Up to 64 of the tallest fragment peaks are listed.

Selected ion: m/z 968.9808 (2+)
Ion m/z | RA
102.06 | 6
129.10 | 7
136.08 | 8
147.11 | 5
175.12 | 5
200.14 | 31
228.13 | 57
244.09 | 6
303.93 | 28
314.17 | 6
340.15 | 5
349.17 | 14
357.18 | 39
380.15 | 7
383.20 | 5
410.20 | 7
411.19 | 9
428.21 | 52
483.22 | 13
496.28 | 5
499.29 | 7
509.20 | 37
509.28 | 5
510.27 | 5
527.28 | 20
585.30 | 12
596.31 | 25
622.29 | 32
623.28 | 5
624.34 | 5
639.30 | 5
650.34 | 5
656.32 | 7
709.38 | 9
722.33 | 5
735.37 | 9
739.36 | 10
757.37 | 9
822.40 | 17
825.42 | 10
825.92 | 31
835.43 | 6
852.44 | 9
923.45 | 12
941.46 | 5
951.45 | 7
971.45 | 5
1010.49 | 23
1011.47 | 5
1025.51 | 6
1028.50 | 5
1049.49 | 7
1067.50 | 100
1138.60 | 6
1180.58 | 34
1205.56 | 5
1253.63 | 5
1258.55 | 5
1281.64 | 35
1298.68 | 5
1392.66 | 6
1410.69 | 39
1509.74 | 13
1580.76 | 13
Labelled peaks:
147.11	y1
349.17	y3
509.20	y4
622.29	y5
735.37	y6
822.40	y7
923.45	y8
1010.49	y9
1067.50	y10
1180.58	y11
1281.64	y12
1410.69	y13
1509.74	y14
228.13	b2
357.18	b3
428.21	b4
527.28	b5
656.32	b6
757.37	b7
129.10	y1-H2O
1049.49	y10-H2O
1392.66	y13-H2O
340.15	b3-NH3
410.20	b4-H2O
411.19	b4-NH3
509.28	b5-H2O
639.30	b6-NH3
739.36	b7-H2O
852.44	b8-H2O
200.14	a2
499.29	a5
314.17	internal LEA
102.06	Imm-E
Proposed peptides: {"NLEAVETLGSTSIIC[Carbamidomethyl]SDK": "very high"}
Theoretical neutral mass: 1935.9459 Da
Precursor mass error: +0.6 ppm
Matched intensity: 71%
Bonds covered: 15 of 17
Species: Mus musculus
Observed mass: 1935.947 Da

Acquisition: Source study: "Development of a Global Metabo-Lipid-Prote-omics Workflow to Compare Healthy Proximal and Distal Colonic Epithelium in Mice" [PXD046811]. The sample was taken from Mus musculus. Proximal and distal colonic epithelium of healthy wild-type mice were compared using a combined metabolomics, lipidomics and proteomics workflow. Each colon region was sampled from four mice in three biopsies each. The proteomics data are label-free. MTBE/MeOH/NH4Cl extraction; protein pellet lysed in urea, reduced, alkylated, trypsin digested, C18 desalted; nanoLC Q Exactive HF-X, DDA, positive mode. Experimental condition: genotype: wild type; health: healthy. Digestion was done with trypsin. Mass spectrometer: Q Exactive HF-X. Fragmentation method: HCD.